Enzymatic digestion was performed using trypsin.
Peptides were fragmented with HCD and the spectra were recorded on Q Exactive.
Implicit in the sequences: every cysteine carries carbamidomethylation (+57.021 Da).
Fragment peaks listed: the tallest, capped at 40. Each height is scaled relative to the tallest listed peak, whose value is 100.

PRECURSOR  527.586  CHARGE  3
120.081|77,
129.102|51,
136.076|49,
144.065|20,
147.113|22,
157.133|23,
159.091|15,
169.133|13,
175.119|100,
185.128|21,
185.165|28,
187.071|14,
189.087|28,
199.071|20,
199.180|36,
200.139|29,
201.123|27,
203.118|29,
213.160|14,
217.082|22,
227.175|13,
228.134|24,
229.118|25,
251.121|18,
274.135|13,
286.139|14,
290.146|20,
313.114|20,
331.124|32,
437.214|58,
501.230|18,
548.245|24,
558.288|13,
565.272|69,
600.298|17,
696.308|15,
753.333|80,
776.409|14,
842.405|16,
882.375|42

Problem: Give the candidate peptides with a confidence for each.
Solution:
  DTNIGVVEGMQFDR (firm, 99%)

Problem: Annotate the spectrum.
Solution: 175.119 [y1], 290.146 [y2], 437.214 [y3], 565.272 [y4], 696.308 [y5], 753.333 [y6], 882.375 [y7], 217.082 [b2], 331.124 [b3], 501.230 [b5], 600.298 [b6], 548.245 [y4-17], 274.135 [y4-18^2+], 199.071 [b2-18], 313.114 [b3-18], 189.087 [a2], 187.071 [int EG], 200.139 [int NI-28], 201.123 [int VE-28], 228.134 [int NI], 229.118 [int VE], 286.139 [int VEG], 120.081 [F immonium]